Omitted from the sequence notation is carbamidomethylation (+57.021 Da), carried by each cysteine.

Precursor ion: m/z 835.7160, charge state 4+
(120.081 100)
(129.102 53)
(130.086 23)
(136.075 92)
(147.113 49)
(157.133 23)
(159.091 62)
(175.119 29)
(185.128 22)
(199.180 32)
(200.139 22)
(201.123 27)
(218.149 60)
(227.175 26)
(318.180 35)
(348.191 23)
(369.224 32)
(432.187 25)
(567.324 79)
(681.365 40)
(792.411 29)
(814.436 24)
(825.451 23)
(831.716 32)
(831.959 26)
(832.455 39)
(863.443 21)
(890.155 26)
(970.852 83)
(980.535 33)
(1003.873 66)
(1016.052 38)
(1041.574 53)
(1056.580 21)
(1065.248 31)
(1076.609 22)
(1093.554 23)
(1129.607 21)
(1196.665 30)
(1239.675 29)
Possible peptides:
1. IILRPASEGTGTIAGGAMRPVLELAGIQDVIAK with a sodium ion in place of a proton (+21.982 Da); the site is not settled | low, 40%
Neutral mass: 3338.835 Da
Matched peaks: y1-H2O = 129.102 | y1-NH3 = 130.086 | y1 = 147.113 | a2 = 199.180 | y2-H2O = 200.139 | y2-NH3 = 201.123 | y2 = 218.149 | b2 = 227.175 | y6++ = 348.191 | b29+++ = 970.852 | y19++ = 980.535 | b30+++ = 1003.873 | y20++ = 1016.052 | b31+++ = 1041.574 | b32+++ = 1065.248 | b12 = 1196.665

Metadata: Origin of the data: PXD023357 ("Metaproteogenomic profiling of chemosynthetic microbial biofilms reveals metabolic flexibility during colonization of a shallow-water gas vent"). Recorded for this sample: organism: microbial mat metagenome (Epsilon- and Gammaproteobacteria); material: filamentous microbial biofilm; setting: shallow-water marine gas vent, about 3 m depth; extract: total protein, Laemmli buffer and urea, in-gel trypsin digest; method: label-free nanoLC-MS/MS, C18, Q Exactive HF, data-dependent acquisition. Protein cleavage by trypsin.